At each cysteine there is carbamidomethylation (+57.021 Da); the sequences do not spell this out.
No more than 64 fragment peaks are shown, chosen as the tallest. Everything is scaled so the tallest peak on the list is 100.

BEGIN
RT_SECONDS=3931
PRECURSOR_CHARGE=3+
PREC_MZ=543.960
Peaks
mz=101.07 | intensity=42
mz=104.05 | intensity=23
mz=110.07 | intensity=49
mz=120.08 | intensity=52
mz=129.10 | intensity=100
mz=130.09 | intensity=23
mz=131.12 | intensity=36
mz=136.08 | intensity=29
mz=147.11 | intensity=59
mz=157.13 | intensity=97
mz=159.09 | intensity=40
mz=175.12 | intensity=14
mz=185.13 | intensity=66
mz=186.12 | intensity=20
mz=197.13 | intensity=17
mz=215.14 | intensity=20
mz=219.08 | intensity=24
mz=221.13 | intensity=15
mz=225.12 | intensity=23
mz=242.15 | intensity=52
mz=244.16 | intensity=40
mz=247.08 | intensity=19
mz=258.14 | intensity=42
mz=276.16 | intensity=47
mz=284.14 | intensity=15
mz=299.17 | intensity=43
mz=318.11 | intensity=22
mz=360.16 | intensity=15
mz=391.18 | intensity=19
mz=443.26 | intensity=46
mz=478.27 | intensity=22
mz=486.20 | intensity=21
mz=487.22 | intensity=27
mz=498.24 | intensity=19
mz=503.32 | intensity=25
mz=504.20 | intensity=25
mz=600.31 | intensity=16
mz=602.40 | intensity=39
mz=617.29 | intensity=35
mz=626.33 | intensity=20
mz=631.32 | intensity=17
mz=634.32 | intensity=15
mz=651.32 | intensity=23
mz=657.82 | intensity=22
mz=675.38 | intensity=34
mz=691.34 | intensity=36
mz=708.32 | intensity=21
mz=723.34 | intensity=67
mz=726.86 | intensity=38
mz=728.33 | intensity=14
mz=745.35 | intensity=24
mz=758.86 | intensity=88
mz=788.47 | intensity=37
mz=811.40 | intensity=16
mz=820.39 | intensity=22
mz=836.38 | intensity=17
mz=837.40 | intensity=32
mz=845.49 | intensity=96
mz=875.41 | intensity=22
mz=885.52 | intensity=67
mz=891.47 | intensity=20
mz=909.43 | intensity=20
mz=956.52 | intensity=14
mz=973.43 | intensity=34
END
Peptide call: DMKEIQPWVDKIK (very strong)
Formula: C74H120N18O21S; Theoretical neutral mass: 1628.8596 Da; Share of listed intensity explained: 30%; Bonds covered: 6 of 12; Protein: Protein translocase subunit SecA (secA, A0AAQ0LVM8); Organism: Bacteroides intestinalis; Order not fixed by the main ion series: D1-M2, K3-I5, W8-V9, D10-I12
Annotation:
101.07: imm. Q
104.05: imm. M
129.10: y1-H2O
130.09: y1-NH3
147.11: y1
159.09: imm. W
219.08: a2
247.08: b2
443.26: y7²⁺
486.20: b4-H2O
498.24: internal-PWVD
503.32: y4
617.29: b5
626.33: internal-PWVDK
728.33: b6-NH3
745.35: b6
788.47: y6
885.52: y7

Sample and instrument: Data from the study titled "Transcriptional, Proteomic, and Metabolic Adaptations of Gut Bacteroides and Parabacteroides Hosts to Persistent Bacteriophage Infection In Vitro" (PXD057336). Protease for the digest: trypsin. The instrument was Orbitrap Exploris 480, and the fragmentation method was HCD.